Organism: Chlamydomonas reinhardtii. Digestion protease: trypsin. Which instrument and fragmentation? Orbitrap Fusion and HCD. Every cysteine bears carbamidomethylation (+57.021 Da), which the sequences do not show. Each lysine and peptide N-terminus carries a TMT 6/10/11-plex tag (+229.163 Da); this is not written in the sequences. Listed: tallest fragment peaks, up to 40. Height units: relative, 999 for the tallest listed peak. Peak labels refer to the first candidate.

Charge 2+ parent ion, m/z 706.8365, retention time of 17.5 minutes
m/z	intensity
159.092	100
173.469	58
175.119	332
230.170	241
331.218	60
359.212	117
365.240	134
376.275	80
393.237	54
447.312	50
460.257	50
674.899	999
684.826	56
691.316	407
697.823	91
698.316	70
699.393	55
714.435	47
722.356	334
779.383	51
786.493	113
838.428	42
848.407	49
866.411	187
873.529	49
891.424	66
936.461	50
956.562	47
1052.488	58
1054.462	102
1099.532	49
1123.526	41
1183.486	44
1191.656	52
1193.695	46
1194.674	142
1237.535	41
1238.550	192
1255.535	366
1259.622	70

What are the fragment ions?
immonium W = 159.092; y1 = 175.119; intact tag = 230.170; a1 = 331.218; b1 = 359.212; b2 = 460.257; y6 = 691.316; b4 = 722.356; b5 = 779.383; b6-H2O = 848.407; b6 = 866.411; b7 = 1052.488; y9 = 1054.462; b8 = 1123.526; b9 = 1238.550

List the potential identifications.
ETFDGSWADR, probability 99%

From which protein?
Calreticulin (Q9STD3), residues 24 to 33.